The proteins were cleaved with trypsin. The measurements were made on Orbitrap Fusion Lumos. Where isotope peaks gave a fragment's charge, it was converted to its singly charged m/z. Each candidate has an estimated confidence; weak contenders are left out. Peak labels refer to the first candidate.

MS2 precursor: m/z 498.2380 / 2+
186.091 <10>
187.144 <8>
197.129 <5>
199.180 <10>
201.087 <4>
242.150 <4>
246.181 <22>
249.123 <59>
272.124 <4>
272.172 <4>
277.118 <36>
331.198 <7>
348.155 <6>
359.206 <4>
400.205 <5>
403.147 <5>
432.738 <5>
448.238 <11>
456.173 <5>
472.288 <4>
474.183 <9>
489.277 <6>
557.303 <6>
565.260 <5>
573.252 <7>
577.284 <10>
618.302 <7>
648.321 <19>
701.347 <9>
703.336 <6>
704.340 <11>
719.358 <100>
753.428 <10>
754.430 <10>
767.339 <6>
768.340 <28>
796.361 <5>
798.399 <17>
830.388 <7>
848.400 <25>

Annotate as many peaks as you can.
246.181 (y2), 448.238 (y4), 577.284 (y5), 648.321 (y6), 719.358 (y7), 848.400 (y8), 277.118 (b2), 348.155 (b3), 701.347 (y7-H2O), 830.388 (y8-H2O), 249.123 (a2), 201.087 (int(EA)), 272.124 (int(EAA)), 403.147 (int(AESD))

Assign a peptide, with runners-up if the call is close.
{"FEAAESDVK": "secure"}

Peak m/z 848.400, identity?
At m/z 848.400: y8, corresponding to the last 8 residues (EAAESDVK), charge 1+.

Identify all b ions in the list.
b2 and b3.

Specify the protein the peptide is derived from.
Cell division control protein 3 (CDC3, P32457), residues 55 to 63.

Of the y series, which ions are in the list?
y2, y4, y5, y6, y7 and y8.